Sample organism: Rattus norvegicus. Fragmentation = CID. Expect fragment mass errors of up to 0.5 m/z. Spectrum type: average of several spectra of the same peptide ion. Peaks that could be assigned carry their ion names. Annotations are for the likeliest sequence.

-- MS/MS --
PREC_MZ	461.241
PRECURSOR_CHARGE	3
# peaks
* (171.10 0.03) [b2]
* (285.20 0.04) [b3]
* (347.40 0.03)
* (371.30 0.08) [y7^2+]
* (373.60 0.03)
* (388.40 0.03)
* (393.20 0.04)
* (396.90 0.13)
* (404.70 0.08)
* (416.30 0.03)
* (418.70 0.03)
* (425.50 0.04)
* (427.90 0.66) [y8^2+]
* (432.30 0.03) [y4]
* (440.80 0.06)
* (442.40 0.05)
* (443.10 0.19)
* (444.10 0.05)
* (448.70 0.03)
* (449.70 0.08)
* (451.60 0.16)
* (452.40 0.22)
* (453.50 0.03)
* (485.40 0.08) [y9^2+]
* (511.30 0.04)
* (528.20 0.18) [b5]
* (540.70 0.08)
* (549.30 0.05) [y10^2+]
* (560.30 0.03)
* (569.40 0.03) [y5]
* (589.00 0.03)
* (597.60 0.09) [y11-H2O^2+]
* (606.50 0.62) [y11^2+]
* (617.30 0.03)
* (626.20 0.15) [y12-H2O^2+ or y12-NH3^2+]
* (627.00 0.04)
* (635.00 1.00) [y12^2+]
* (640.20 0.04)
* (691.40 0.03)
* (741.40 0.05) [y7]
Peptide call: LGNQDLGDHATLK (99%)
Mods: none | Elemental formula: C58H96N18O21 | Theoretical neutral mass: 1380.6997 Da | Explained intensity: 66% | Order taken from the database: G7-D8, A10-K13